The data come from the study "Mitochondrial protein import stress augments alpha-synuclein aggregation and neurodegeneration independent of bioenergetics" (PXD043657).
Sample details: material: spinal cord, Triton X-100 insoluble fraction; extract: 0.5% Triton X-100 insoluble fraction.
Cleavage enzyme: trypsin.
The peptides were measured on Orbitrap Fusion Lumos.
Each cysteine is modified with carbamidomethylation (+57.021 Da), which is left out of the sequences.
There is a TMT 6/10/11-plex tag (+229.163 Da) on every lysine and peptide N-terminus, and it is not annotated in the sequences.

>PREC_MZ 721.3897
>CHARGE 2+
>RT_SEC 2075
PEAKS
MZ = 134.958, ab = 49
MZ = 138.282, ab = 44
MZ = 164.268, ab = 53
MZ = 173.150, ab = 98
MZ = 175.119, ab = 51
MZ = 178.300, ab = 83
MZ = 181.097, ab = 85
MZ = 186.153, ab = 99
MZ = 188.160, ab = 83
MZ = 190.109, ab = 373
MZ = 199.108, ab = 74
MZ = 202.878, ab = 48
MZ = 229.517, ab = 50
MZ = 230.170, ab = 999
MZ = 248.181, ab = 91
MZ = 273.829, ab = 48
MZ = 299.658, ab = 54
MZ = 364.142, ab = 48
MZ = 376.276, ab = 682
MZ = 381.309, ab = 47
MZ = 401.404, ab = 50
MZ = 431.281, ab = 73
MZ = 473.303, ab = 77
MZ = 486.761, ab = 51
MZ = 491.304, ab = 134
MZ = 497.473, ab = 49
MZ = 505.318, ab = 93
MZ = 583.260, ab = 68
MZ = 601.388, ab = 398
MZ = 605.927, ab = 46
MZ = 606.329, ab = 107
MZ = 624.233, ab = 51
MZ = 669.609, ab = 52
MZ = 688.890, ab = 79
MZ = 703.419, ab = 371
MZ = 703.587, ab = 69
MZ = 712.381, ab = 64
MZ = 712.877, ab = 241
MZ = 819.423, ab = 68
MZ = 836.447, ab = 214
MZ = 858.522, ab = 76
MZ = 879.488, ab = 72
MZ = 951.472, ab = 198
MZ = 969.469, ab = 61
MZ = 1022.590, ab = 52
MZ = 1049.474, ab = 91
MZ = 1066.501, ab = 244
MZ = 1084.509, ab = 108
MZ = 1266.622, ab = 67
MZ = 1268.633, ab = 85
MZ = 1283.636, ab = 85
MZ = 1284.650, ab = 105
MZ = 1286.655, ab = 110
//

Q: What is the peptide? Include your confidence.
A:
* SRFTDDDK 90%

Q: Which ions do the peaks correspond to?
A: 230.170 (tag ion) | 376.276 (y1+) | 473.303 (b2+) | 491.304 (y2+) | 606.329 (y3+) | 712.381 (precursor-H2O++) | 712.877 (precursor-NH3++) | 819.423 (b5-NH3+) | 836.447 (b5+) | 951.472 (b6+) | 969.469 (y6+) | 1049.474 (b7-NH3+) | 1066.501 (b7+)

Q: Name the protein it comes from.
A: Rho GDP-dissociation inhibitor 1 (Arhgdia, Q99PT1), residues 179 to 186.

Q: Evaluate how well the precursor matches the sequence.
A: Calculated m/z 721.3880 implies an error of +2.4 ppm.

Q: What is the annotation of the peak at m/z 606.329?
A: You are looking at y3+ at m/z 606.329, which corresponds to the last 3 residues (DDK), charge 1+.

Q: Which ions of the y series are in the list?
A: y1, y2, y3 and y6.